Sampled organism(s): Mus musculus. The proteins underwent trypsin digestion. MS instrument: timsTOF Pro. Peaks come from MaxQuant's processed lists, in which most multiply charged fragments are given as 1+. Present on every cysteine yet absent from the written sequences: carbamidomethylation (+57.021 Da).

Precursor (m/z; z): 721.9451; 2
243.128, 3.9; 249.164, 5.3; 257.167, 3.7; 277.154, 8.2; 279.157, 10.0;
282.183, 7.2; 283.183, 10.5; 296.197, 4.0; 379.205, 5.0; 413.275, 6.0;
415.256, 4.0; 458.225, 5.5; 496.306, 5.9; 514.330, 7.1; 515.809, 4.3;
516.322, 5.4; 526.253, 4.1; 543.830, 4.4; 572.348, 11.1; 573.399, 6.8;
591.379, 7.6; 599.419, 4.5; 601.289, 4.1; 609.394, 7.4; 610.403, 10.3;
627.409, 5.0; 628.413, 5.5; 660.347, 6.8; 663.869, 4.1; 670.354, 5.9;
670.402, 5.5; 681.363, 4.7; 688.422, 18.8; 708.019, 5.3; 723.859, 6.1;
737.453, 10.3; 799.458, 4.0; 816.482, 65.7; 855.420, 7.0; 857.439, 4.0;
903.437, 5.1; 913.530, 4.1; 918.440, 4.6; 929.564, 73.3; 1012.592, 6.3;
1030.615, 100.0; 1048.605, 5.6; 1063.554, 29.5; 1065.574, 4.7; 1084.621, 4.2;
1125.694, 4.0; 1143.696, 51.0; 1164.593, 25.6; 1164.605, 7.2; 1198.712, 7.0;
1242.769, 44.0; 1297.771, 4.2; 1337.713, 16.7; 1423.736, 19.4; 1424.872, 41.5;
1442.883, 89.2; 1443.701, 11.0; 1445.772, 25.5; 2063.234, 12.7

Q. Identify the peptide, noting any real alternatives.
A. {"VTVLTLQDK[+86.0368]IVK": "90%"}

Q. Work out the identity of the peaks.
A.
- y8, 1030.615
- prec, 1442.883
- y7, 929.564
- y6, 816.482
- y9, 1143.696
- y10, 1242.769
- y5, 688.422
- y9(2+), 572.348
- b7-H2O, 737.453
- b6-H2O, 609.394
- b3-H2O, 282.183
- b5, 514.330
- y4, 573.399
- y8-H2O, 1012.592
- b4, 413.275
- b5-H2O, 496.306
- internal QDK[+86.0368], 458.225
- b6, 627.409
- y8(2+), 515.809
- b9, 1084.621
- y6-NH3, 799.458
- internal TVLT, 415.256
- y9-H2O, 1125.694

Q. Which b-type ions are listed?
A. b4, b5, b6 and b9.

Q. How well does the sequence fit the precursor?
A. The m/z should be 721.9451 in theory, so the error is 0.0 ppm.

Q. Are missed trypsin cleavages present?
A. Count: 0.

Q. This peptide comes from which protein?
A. SUMO-activating enzyme subunit 2 (Uba2, Q9Z1F9), residues 457 to 468.